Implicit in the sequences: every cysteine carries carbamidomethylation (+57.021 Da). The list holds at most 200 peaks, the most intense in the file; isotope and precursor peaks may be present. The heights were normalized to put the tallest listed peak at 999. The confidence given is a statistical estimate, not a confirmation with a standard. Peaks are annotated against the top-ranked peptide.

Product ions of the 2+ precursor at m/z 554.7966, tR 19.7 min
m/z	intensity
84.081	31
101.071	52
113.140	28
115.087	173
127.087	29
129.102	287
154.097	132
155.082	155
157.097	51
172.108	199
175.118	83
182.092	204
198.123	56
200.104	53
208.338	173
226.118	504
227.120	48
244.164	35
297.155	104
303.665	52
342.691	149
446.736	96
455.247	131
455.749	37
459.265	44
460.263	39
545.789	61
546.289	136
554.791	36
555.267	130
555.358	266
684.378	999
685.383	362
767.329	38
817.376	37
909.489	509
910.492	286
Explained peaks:
m/z 175.118: y1 +R
m/z 459.265: y5
m/z 684.378: y7 +PQ
m/z 342.691: y7++
m/z 909.489: y9 +PQ
m/z 455.247: y9++
m/z 200.104: b2 +QA
m/z 297.155: b3 +P
m/z 446.736: y9-NH3++
m/z 182.092: b2-H2O
m/z 101.071: a1
m/z 172.108: a2
m/z 545.789: p-H2O++
m/z 546.289: p-NH3++
m/z 554.791: p++
m/z 198.123: internal-PQ-CO
m/z 226.118: internal-PQ
m/z 227.120: internal-PQ isotope
m/z 455.749: y9++ isotope
m/z 685.383: y7 isotope
m/z 910.492: y9 isotope
Call: QAPQPQAAAAR
Posterior probability: 0.99
Precursor mass error: +0.1 ppm | Intensity explained: 71% | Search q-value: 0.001 | Neutral mass: 1107.579 Da

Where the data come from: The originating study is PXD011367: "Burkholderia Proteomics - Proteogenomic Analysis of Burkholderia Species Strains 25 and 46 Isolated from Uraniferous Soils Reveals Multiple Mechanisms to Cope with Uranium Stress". Species: Burkholderia sp. H5.7(2011). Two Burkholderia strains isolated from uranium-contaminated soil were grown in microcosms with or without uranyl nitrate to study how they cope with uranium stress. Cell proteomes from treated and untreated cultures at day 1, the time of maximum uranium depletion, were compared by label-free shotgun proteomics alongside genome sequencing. Recorded for this sample: strain: SRS-46; genome: SAMN08567954; material: cells; treatment: uranyl nitrate; dose: 1000 µM uranium; time: 1 day; medium: 4 M medium with 0.04% yeast extract. The proteins had been digested by trypsin. Mass spectrometer: Q Exactive.